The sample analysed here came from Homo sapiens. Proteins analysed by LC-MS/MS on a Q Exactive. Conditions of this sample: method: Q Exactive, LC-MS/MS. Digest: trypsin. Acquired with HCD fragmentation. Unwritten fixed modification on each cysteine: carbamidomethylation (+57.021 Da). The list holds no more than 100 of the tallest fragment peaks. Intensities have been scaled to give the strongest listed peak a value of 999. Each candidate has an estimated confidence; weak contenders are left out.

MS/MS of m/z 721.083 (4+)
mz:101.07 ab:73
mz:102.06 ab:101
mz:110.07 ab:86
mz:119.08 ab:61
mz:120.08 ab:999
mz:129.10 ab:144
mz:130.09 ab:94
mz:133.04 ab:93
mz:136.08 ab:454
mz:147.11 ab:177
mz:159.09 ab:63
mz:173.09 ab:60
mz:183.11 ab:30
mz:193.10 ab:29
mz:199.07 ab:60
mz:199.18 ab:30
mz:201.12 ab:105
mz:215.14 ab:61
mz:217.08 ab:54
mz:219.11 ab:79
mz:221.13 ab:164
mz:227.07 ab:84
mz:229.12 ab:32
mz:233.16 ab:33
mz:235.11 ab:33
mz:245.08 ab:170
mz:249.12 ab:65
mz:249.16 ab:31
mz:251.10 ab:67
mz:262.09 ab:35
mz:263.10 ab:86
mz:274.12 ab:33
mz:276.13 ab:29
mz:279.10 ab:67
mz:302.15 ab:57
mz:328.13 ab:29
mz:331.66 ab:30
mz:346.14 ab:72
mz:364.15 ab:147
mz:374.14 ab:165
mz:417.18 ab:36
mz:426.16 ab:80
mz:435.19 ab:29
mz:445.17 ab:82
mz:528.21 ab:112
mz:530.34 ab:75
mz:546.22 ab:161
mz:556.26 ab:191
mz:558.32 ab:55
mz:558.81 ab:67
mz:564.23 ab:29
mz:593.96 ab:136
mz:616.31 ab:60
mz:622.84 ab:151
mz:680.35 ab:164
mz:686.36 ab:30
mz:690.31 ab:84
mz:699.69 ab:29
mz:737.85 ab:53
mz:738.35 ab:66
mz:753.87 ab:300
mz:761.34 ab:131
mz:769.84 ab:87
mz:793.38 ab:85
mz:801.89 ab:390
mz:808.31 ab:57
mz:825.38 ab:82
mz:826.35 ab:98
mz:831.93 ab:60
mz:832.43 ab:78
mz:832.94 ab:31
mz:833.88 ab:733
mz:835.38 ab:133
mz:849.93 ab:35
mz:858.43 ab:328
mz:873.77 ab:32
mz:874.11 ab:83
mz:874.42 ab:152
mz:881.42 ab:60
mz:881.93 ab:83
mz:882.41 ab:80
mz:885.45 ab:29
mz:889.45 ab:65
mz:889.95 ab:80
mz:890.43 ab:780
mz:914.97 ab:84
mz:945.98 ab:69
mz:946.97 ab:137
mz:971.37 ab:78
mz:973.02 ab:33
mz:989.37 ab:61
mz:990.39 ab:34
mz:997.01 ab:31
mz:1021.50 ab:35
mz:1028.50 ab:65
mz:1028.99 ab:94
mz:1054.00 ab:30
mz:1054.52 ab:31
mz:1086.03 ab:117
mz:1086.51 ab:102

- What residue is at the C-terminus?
  The residue is lysine (K).

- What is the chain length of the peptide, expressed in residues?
  The peptide is 23 residues long.

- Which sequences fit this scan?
    EDFATFDYILCM[Oxidation]DESNLRDLNRK [0.99]

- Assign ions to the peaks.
  120.08 immonium F, 890.43 y14^2, 833.88 y13^2, 136.08 immonium Y, 801.89 y13-64^2, 858.43 y14-64^2, 753.87 y12^2, 556.26 y13^3, 147.11 y1, 245.08 b2, 374.14 b3-18, 221.13 int. TF-28, 680.35 y11^2, 546.22 b5-18, 622.84 y10^2, 364.15 a3, 129.10 y1-18, 946.97 y15^2, 593.96 y14^3, 1086.03 y17^2, 201.12 int. DL-28, 102.06 a1, 1028.99 y16^2 M+1, 130.09 y1-17, 133.04 immonium C(cam), 263.10 int. DF, 227.07 b2-18, 914.97 y15-64^2, 881.93 y14-17^2, 825.38 y13-17^2, 445.17 b4-18, 426.16 int. FDY, 219.11 int. FA, 971.37 b8-18, 530.34 y4, 279.10 int. DY, 251.10 int. DY-28, 1028.50 y16^2, 249.12 int. TF, 989.37 b8, 173.09 int. AT, 881.42 y14-18^2, 808.31 b7-18, 558.32 y9^2, 217.08 a2, 274.12 int. LC, 235.11 int. DF-28, 229.12 int. DL, 435.19 int. DFAT, 564.23 b5